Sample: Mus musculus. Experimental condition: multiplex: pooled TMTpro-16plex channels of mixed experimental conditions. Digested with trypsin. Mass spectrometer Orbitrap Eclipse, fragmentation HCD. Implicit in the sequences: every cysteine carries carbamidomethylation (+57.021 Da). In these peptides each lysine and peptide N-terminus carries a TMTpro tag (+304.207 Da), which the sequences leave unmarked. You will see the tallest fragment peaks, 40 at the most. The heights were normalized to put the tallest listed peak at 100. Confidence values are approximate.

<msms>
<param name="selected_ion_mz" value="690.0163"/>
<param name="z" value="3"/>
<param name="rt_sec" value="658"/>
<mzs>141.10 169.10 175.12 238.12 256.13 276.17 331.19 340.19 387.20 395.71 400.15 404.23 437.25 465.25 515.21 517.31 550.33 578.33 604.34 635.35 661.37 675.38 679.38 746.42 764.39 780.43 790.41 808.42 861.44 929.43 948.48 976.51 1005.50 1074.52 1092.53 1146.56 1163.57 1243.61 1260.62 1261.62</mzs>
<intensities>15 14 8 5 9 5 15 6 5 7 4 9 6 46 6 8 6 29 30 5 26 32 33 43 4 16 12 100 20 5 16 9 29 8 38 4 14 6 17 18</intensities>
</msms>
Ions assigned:
int(PA-CO): 141.10
int(PA): 169.10
y1: 175.12
int(PAS-H2O): 238.12
int(PAS): 256.13
y2: 276.17
y3-NH3: 387.20
y3: 404.23
a1: 437.25
b1: 465.25
int(PASGSD): 515.21
y4: 517.31
a2: 550.33
b2: 578.33
y5: 604.34
b3-H2O: 661.37
y6: 675.38
b3: 679.38
y7: 746.42
a4: 780.43
b4-H2O: 790.41
b4: 808.42
y8: 861.44
y9: 948.48
b6: 976.51
y10: 1005.50
y11-H2O: 1074.52
y11: 1092.53
y12: 1163.57
y13: 1260.62
y13 isotope: 1261.62
First choice: CLTEPASGSDAASIQTR
Confidence: 99%
Chemical formula: C78[13C]7H143N23[15N]2O32S
Bonds covered: 16 of 16
Taxon: Mus musculus
Termini: one end was not made by the enzyme
Order taken from the database: none